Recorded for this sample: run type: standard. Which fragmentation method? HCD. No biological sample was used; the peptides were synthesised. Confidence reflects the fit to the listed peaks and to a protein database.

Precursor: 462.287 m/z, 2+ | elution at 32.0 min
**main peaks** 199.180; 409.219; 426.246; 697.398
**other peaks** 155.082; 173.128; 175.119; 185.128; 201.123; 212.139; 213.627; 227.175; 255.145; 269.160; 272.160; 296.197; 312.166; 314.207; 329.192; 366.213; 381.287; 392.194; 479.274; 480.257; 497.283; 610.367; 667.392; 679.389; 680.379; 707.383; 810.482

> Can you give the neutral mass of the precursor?
From (m/z − 1.00728) × 2 we get 922.559 Da.

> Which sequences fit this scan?
#1 LISIAPGPR	near certain

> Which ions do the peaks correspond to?
697.398: y7+, 199.180: a2+, 426.246: y4+, 409.219: y4-NH3+, 497.283: y5+, 227.175: b2+, 610.367: y6+, 296.197: b3-H2O+, 173.128: internal IS-CO, 201.123: internal IS, 255.145: y2-NH3+, 810.482: y8+, 480.257: y5-NH3+, 314.207: b3+, 312.166: y3-NH3+, 272.160: internal SIA, 175.119: y1+, 213.627: y4++, 329.192: y3+, 680.379: y7-NH3+, 155.082: internal PG, 679.389: y7-H2O+, 185.128: internal IA

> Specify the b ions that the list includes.
b2 and b3.

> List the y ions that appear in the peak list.
y1, y3, y4, y5, y6, y7 and y8.

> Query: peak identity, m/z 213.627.
The signal at m/z 213.627 is annotated y4++: the last 4 residues (PGPR), charge 2+.